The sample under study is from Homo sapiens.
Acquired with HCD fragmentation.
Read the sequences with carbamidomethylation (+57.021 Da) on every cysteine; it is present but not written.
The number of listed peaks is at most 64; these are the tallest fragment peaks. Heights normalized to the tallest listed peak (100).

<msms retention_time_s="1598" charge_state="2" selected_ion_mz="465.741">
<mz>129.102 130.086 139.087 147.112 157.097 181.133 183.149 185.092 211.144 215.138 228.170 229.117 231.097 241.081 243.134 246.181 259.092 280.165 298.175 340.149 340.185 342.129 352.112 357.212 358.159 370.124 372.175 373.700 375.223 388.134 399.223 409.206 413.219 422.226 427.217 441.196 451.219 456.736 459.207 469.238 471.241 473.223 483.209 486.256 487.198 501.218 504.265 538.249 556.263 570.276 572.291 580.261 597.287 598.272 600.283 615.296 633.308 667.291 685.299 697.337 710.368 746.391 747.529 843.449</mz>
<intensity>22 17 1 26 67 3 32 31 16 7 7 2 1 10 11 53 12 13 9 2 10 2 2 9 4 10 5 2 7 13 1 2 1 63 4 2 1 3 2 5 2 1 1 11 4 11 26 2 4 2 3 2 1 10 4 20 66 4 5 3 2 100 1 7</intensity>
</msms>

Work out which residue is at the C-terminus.
That is lysine (K).

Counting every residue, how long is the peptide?
8 residues long.

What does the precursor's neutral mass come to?
The value is 929.467 Da, the product of (m/z − 1.00728) and 2.

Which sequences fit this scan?
SPLEEEVK, probability 0.99

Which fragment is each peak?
{"y1-H2O": 129.10, "y1-NH3": 130.09, "y1": 147.11, "a2": 157.10, "internal PL-CO": 183.15, "b2": 185.09, "internal PL": 211.14, "internal LE-CO": 215.14, "y2-H2O": 228.17, "internal EV": 229.12, "internal EE-CO": 231.10, "internal EE-H2O": 241.08, "internal LE": 243.13, "y2": 246.18, "internal EE": 259.09, "b3-H2O": 280.17, "b3": 298.18, "internal EEV-H2O": 340.15, "internal PLE": 340.19, "y3-H2O": 357.21, "internal EEV": 358.16, "internal EEE-H2O": 370.12, "internal LEE": 372.18, "y6(2+)": 373.70, "y3": 375.22, "internal EEE": 388.13, "a4": 399.22, "b4-H2O": 409.21, "y7-H2O(2+)": 413.22, "y7(2+)": 422.23, "b4": 427.22, "parent-H2O(2+)": 456.74, "y4-H2O": 486.26, "internal LEEE": 501.22, "y4": 504.27, "b5-H2O": 538.25, "b5": 556.26, "internal PLEEE": 598.27, "y5-H2O": 615.30, "y5": 633.31, "b6-H2O": 667.29, "b6": 685.30, "internal PLEEEV": 697.34, "y6": 746.39, "y7": 843.45}

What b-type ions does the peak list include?
b2, b3, b4, b5 and b6.

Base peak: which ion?
The signal at m/z 746.391 is annotated y6: the last 6 residues (LEEEVK), charge 1+.